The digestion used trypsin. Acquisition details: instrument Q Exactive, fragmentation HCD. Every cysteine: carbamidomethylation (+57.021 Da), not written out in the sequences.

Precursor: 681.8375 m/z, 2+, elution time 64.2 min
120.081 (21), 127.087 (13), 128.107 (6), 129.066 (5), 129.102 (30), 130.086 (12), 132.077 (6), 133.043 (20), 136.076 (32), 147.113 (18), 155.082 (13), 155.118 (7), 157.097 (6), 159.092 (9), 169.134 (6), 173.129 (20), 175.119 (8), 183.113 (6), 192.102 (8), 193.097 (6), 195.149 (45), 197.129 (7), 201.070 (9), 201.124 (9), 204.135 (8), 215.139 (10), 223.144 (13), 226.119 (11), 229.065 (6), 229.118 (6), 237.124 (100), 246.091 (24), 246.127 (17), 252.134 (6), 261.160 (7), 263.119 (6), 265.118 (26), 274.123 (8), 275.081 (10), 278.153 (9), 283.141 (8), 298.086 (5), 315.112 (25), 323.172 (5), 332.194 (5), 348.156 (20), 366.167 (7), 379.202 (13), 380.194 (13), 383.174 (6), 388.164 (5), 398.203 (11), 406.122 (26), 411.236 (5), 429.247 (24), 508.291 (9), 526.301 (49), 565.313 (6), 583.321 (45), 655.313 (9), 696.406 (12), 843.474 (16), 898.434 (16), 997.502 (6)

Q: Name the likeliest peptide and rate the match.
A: TYTVGSVEFTMK [very likely]

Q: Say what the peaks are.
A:
237.124 a2
136.076 imm Y
129.102 y1-H2O
265.118 b2
120.081 imm F
348.156 b3-H2O
147.113 y1
898.434 y8
379.202 y3
130.086 y1-NH3
655.313 y5
278.153 y2
366.167 b3
997.502 y9
Another precursor seems to contribute: MNCIFLGPPGAGK (2+), giving y2 204.135, b2 246.091, y4 332.194, b3 406.122, y5 429.247, y6 526.301, y7 583.321, y8 696.406, y9 843.474